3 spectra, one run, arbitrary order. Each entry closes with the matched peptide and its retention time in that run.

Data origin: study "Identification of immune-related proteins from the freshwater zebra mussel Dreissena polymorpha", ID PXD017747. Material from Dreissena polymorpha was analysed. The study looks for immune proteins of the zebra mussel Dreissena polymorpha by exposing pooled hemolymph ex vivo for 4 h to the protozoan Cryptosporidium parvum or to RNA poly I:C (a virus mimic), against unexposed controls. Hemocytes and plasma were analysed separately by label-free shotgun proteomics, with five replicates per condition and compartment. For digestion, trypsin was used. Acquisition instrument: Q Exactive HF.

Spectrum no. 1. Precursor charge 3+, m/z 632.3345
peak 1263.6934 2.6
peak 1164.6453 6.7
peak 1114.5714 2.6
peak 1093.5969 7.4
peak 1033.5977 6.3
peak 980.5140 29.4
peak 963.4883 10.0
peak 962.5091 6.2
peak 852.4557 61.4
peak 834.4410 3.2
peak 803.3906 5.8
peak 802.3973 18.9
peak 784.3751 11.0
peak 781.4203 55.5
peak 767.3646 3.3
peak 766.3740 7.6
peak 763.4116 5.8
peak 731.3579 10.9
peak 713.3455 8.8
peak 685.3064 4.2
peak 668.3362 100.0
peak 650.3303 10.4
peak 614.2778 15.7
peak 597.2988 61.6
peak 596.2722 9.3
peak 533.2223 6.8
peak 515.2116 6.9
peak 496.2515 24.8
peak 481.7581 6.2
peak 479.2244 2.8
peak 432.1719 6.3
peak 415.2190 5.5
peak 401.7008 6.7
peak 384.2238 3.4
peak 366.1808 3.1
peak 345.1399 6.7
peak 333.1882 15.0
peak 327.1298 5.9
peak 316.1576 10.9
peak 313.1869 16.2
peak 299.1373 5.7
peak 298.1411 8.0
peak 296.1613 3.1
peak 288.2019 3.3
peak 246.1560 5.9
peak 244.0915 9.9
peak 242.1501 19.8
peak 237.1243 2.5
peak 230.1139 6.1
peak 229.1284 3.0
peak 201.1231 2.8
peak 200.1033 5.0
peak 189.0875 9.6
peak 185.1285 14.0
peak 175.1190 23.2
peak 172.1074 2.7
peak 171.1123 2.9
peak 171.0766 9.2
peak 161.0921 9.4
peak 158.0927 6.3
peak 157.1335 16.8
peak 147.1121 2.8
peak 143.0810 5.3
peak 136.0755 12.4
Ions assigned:
  175.1190 y(1)
  246.1560 y(2)
  852.4557 y(8)
  980.5140 y(9)
  1093.5969 y(10)
  1263.6934 y(12)
  189.0875 b(2)
  432.1719 b(4)
  533.2223 b(5)
  731.3579 b(7)
  802.3973 b(8)
  1114.5714 b(11)
  158.0927 y(1)-17
  229.1284 y(2)-17
  834.4410 y(8)-18
  963.4883 y(9)-17
  781.4203 y(15)-17^2+
  171.0766 b(2)-18
  299.1373 b(3)-18
  515.2116 b(5)-18
  614.2778 b(6)-18
  713.3455 b(7)-18
  784.3751 b(8)-18
  161.0921 a(2)
  157.1335 int. AL-28
  171.1123 int. VA
  172.1074 int. QA-28
  185.1285 int. AL
  200.1033 int. QA
  201.1231 int. TV
  230.1139 int. TQ
  242.1501 int. LQ
  244.0915 int. QD
  313.1869 int. ALQ
  327.1298 int. TQD-18
  345.1399 int. TQD
  384.2238 int. ALQA
  415.2190 int. DTVV
Best hit: STQDTVVALQALSMFGAR
Match confidence: strong, 90%
RT (min): 80.0

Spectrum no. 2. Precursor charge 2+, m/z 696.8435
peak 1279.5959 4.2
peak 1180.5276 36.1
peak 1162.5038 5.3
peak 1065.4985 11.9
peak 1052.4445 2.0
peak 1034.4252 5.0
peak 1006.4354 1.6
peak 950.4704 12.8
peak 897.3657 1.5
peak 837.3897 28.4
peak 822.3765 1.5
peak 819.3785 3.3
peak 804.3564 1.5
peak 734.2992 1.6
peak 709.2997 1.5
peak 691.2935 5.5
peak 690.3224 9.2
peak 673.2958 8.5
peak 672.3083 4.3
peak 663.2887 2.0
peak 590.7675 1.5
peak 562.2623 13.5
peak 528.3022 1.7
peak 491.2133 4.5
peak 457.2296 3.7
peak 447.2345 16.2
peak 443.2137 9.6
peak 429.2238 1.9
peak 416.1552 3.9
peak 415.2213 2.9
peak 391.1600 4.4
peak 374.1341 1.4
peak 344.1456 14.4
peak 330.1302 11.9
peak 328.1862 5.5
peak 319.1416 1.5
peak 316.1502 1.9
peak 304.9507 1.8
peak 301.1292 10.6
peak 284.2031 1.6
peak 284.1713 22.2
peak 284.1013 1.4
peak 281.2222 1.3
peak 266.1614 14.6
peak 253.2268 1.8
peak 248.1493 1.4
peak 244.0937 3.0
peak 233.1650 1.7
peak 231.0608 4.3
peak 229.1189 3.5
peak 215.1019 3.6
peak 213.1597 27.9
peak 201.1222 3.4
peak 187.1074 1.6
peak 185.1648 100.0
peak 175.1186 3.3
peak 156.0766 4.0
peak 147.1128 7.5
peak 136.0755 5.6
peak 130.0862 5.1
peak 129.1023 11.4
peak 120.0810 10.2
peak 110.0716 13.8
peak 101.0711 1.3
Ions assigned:
  147.1128 y(1)
  284.1713 y(2)
  447.2345 y(3)
  562.2623 y(4)
  690.3224 y(5)
  837.3897 y(6)
  950.4704 y(7)
  1065.4985 y(8)
  1180.5276 y(9)
  590.7675 y(9)^2+
  1279.5959 y(10)
  213.1597 b(2)
  328.1862 b(3)
  443.2137 b(4)
  129.1023 y(1)-18
  130.0862 y(1)-17
  266.1614 y(2)-18
  429.2238 y(3)-18
  673.2958 y(5)-17
  185.1648 a(2)
  415.2213 a(4)
  187.1074 int. VD-28
  201.1222 int. DL-28
  215.1019 int. VD
  229.1189 int. DL
  231.0608 int. DD
  244.0937 int. QN[Deamidated]
  301.1292 int. YH
  330.1302 int. VDD
  344.1456 int. DDL
  391.1600 int. FQN[Deamidated]
  416.1552 int. N[Deamidated]YH
  491.2133 int. DDLF
  101.0711 immonium Q
  110.0716 immonium H
  120.0810 immonium F
  136.0755 immonium Y
Best hit: LVDDLFQN[Deamidated]YHK
Match confidence: very strong, 99%
RT (min): 59.9

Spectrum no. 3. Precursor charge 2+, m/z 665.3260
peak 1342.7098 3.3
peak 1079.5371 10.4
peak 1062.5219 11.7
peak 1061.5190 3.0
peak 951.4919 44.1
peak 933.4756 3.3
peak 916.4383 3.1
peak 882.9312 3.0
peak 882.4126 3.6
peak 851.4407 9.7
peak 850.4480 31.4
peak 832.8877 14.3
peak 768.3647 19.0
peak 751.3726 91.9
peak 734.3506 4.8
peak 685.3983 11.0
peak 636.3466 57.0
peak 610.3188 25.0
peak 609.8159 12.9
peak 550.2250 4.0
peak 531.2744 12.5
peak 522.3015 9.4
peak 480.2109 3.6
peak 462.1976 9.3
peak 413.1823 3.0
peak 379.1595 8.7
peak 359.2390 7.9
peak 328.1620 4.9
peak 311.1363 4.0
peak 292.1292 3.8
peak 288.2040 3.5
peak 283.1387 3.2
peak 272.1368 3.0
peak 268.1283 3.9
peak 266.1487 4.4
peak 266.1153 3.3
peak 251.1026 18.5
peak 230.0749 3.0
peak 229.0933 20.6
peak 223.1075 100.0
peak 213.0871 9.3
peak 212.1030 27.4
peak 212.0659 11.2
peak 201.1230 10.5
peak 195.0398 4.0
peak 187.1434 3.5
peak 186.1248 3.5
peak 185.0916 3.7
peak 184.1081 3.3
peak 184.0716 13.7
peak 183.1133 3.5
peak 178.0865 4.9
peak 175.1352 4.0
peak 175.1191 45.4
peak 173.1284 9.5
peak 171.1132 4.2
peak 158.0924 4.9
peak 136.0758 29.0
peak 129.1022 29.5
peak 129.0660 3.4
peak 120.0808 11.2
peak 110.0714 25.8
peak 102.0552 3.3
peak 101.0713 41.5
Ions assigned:
  175.1191 y(1)
  288.2040 y(2)
  359.2390 y(3)
  522.3015 y(4)
  636.3466 y(5)
  751.3726 y(6)
  850.4480 y(7)
  951.4919 y(8)
  1079.5371 y(9)
  251.1026 b(2)
  379.1595 b(3)
  480.2109 b(4)
  158.0924 y(1)-17
  734.3506 y(6)-17
  933.4756 y(8)-18
  1061.5190 y(9)-18
  1062.5219 y(9)-17
  531.2744 y(9)-18^2+
  462.1976 b(4)-18
  223.1075 a(2)
  173.1284 int. TV-28
  183.1133 int. TV-18
  201.1230 int. TV
  230.0749 int. N[Deamidated]N
  292.1292 int. YQ
  101.0713 immonium Q
  136.0758 immonium Y
Best hit: SYQTVN[Deamidated]NYAIR
Match confidence: very strong, 99%
RT (min): 44.9